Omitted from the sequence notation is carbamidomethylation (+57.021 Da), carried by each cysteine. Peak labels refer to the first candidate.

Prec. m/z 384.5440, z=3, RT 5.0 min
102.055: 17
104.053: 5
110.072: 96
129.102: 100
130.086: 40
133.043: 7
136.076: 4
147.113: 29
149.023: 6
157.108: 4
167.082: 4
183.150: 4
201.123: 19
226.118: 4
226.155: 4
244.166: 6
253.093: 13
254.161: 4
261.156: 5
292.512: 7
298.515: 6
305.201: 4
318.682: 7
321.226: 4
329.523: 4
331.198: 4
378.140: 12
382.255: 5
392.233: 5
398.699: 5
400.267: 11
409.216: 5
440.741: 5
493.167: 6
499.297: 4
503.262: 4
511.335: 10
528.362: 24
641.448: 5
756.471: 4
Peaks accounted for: 147.113 [y1 +K]; 528.362 [y4 +PRK]; 641.448 [y5 +I]; 321.226 [y5^2]; 756.471 [y6 +D]; 298.515 [y7^3 +H]; 503.262 [b8^2]; 129.102 [y1-18]; 130.086 [y1-17]; 511.335 [y4-17]; 378.140 [b3-18]; 493.167 [b4-18]; 102.055 [a1]; 253.093 [HD internal]; 254.161 [PR internal]; 382.255 [PRK internal]; 110.072 [H immonium]
Best candidate: EEHDIPRKK (confident)
Calculated mass: 1150.6095 Da
Explained intensity: 74%
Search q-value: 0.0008
Source protein: Inorganic pyrophosphatase 2, mitochondrial (Ppa2, Q91VM9)
Residues: 69-77
Protein's organism: Mus musculus
Order not fixed by the main ion series: P6-K8

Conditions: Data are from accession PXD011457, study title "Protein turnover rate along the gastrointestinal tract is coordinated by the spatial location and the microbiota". The specimen is from Mus musculus. Sample details: fraction: SAX fraction pH 11. The digest was prepared with trypsin. The fragments were produced by HCD.